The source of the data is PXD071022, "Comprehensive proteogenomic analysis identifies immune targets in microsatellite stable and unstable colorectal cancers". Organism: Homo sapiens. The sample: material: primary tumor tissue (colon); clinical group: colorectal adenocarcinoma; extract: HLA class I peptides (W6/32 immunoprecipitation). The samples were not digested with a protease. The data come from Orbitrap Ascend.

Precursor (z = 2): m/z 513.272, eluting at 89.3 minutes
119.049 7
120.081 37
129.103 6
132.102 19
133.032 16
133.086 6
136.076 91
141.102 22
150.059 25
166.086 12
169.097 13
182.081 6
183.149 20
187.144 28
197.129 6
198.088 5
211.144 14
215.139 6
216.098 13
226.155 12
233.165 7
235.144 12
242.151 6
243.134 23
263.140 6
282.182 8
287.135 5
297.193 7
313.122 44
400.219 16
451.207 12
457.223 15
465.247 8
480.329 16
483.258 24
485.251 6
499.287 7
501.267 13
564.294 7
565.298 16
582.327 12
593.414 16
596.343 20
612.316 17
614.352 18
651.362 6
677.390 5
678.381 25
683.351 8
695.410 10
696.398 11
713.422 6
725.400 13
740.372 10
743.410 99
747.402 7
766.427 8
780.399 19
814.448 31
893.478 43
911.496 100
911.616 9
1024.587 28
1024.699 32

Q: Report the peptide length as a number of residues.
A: A total of 9 residues.

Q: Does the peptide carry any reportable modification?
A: No.

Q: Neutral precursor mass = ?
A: 1024.529 Da [(m/z − 1.00728) × 2].

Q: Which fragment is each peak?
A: 136.08: Imm-Y | 150.06: y(1) | 187.14: a(2) | 197.13: b(2)-H2O | 215.14: b(2) | 287.14: NTA internal | 313.12: y(2) | 400.22: INTA internal | 483.26: b(5)-H2O | 501.27: b(5) | 596.34: b(6)-H2O | 614.35: b(6) | 695.41: b(7)-H2O | 696.40: b(7)-NH3 | 713.42: b(7)

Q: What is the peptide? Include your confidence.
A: TINTAIVYM
Estimated probability: 0.99
Could also be: none